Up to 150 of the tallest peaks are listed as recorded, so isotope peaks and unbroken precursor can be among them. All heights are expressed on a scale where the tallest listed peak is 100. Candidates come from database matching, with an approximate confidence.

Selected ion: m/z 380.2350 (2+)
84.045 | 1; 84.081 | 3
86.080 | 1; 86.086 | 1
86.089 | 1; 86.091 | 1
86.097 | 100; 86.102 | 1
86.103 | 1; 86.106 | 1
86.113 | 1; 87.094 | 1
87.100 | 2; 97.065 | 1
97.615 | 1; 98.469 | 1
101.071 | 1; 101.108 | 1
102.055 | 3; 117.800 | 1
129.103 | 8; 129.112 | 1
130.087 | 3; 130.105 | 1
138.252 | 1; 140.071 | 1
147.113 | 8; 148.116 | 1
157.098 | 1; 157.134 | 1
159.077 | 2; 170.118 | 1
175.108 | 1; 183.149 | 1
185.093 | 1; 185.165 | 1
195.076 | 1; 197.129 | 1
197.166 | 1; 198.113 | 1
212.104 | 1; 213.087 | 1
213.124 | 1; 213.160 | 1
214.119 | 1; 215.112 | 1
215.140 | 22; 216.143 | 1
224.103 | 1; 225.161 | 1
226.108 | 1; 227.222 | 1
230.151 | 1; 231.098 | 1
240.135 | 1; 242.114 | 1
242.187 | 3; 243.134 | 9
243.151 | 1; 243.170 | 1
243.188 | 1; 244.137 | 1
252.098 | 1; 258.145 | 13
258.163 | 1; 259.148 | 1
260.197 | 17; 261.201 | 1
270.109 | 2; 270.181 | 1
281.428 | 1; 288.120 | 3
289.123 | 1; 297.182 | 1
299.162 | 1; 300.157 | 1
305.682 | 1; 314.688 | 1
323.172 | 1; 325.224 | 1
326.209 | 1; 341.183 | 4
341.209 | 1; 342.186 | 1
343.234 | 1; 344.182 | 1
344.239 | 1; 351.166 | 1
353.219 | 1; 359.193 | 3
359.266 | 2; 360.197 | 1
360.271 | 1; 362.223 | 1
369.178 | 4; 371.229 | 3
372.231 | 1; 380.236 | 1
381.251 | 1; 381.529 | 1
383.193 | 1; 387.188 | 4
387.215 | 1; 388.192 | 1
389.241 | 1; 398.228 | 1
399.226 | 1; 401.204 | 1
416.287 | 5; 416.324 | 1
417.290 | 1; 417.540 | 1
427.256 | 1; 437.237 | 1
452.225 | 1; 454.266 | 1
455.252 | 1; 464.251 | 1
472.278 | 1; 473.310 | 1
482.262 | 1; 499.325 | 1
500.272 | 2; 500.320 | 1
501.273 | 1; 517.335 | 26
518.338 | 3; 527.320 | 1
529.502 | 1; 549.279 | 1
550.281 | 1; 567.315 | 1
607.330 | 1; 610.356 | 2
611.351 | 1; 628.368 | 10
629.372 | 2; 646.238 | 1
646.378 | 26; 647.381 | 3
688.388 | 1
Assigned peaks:
84.045,imm. E-H2O
84.081,imm. K-NH3
86.097,imm. L/I
101.108,imm. K
102.055,imm. E
129.103,y1-H2O
130.087,y1-NH3
130.105,y1-H2O isotope
147.113,y1
148.116,y1 isotope
157.098,int GV
159.077,int TG
185.165,int VL-CO
213.087,int ET-H2O
213.160,int VL
215.140,a2
216.143,a2 isotope
231.098,int ET
240.135,int TGV-H2O
242.187,y2-H2O
243.134,b2
243.170,y2-NH3
258.145,int TGV
259.148,int TGV isotope
260.197,y2
261.201,y2 isotope
270.109,int ETG-H2O
270.181,int GVL
288.120,int ETG
289.123,int ETG isotope
314.688,y6-H2O^2+
344.182,b3
359.266,y3
360.271,y3 isotope
371.229,parent-H2O^2+
380.236,parent^2+
383.193,b4-H2O
387.188,int ETGV
388.192,int ETGV isotope
401.204,b4
416.287,y4
417.290,y4 isotope
472.278,a5
482.262,b5-H2O
499.325,y5-H2O
500.272,b5
501.273,b5 isotope
517.335,y5
518.338,y5 isotope
628.368,y6-H2O
629.372,y6-H2O isotope
646.378,y6
647.381,y6 isotope
ID: IETGVLK
Match probability: 99%
Runners-up: nothing close
Modifications: none
Elemental formula: C34H62N8O11
Source protein: Elongation factor 1-alpha (eef1a1l3, Q7ZWA1)
Residues: 292-298
Taxon: Danio rerio
Residues whose order the peaks leave open: none

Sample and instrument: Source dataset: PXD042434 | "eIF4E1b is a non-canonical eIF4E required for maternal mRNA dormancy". Sample from Danio rerio. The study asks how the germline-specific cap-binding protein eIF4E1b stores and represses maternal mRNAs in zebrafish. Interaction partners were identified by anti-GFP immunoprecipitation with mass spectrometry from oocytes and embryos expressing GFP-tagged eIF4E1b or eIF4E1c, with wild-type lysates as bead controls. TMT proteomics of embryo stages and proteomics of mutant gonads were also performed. Proteolytic enzyme: trypsin. Fragmentation was carried out by HCD.